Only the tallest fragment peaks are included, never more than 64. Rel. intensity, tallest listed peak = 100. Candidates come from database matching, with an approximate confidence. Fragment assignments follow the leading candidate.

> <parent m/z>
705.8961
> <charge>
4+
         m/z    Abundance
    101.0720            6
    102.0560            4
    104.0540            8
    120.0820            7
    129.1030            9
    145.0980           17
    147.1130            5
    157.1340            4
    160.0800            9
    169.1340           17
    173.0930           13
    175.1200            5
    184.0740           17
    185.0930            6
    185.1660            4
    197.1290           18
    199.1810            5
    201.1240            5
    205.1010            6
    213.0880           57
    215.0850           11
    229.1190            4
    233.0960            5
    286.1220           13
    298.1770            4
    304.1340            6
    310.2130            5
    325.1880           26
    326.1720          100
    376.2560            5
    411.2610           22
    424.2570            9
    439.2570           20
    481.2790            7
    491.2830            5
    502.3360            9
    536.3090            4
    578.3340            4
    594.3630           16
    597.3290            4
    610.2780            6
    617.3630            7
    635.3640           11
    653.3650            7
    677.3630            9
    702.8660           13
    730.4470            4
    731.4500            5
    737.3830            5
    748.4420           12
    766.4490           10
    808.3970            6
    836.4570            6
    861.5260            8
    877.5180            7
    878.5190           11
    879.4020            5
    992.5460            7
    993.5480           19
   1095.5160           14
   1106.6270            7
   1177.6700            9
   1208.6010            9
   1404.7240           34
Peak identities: Q immonium (101.0720); E immonium (102.0560); M immonium (104.0540); y1-18 (129.1030); a2 (145.0980); y1 (147.1130); b2 (173.0930); LVP internal (310.2130); PVQ internal (325.1880); PDL internal (326.1720); y3 (376.2560); PVQV internal (424.2570); PDLI internal (439.2570); PVQVG internal (481.2790); y4 (491.2830); PDLIP internal (536.3090); b6-18 (578.3340); PVQVGL internal (594.3630); PVISEA internal (597.3290); b7 (653.3650); y5 (677.3630); y12(2+) (702.8660); b8-18 (748.4420); b8 (766.4490); y6 (808.3970); b9-18 (861.5260); y9 (1095.5160); y10 (1208.6010); y12 (1404.7240)
Interpretation: TAPVQVGLLVPDLIPVISEAMWDTKK (confidence 90%)
Molecular formula: C130H214N30O37S
Theoretical neutral mass: 2819.5507 Da
Mass error: +1.6 ppm
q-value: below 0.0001
Protein match: Elongation factor 3 (NCU07922, Q7S9Z6)
Organism: Neurospora crassa
Precursor neutral mass: 2819.555 Da

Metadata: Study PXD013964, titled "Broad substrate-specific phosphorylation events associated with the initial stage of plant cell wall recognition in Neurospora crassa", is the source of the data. Organism(s): Neurospora crassa. The sample: strain: FGSC 2489; genotype: wild type; medium: Vogel's salts, pre-grown on 2% sucrose; treatment: D-xylose; dose: 2 mM; time: 2 minute. Proteins were cut into peptides with trypsin. The instrument used was Q Exactive.